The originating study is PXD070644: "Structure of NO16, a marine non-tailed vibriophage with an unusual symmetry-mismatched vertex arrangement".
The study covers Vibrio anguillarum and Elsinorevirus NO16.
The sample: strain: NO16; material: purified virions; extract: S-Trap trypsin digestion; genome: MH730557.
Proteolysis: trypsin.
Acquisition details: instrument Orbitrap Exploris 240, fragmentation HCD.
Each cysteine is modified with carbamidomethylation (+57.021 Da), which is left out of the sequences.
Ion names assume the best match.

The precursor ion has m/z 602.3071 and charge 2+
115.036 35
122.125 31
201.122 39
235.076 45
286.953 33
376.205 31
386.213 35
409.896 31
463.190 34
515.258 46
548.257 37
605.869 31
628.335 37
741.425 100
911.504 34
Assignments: {"386.213": "y3", "515.258": "y4", "628.335": "y5", "741.425": "y6", "463.190": "b4", "201.122": "a2", "235.076": "SM[Oxidation] internal"}
Call: VESM[Oxidation]LIEPNR
Confidence: 0.90
Modified residues: oxidation on M4; Error: +2.6 ppm; Matched intensity: 56%; Cleavages seen: 4 of 9; Stretches of unproven order: V1-M4, P8-R10